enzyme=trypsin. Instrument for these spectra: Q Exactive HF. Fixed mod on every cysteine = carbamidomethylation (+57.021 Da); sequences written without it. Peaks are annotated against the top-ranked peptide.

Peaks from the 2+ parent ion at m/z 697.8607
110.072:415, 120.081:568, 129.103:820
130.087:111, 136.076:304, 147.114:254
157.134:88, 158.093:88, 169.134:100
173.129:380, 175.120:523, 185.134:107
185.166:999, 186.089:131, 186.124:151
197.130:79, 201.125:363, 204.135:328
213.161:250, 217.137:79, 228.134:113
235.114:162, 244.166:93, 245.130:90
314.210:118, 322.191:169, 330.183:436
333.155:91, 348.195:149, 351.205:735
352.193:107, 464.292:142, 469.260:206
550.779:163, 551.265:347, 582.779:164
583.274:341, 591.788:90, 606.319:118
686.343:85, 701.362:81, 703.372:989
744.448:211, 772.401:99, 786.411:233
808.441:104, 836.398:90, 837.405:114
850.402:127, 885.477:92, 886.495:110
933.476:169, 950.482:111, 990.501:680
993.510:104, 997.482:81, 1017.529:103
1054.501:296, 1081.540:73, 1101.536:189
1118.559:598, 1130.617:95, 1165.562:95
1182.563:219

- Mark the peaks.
  a2 at 185.166; y5 at 703.372; y8-CH4SO at 990.501; y9-CH4SO at 1118.559; Imm-F at 120.081; y1 at 175.120; Imm-H at 110.072; y9-NH3^2 at 583.274; y8 at 1054.501; b2 at 213.161; y6-CH4SO at 786.411; y9 at 1182.563; y3 at 469.260; y2 at 322.191; y7-CH4SO at 933.476; y6 at 850.402; y4 at 606.319; y5^2 at 352.193; y9^2 at 591.788; y1-NH3 at 158.093; y5-NH3 at 686.343; y7 at 997.482

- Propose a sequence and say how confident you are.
  LVQGFM[Oxidation]PHFFR (confidence 99%)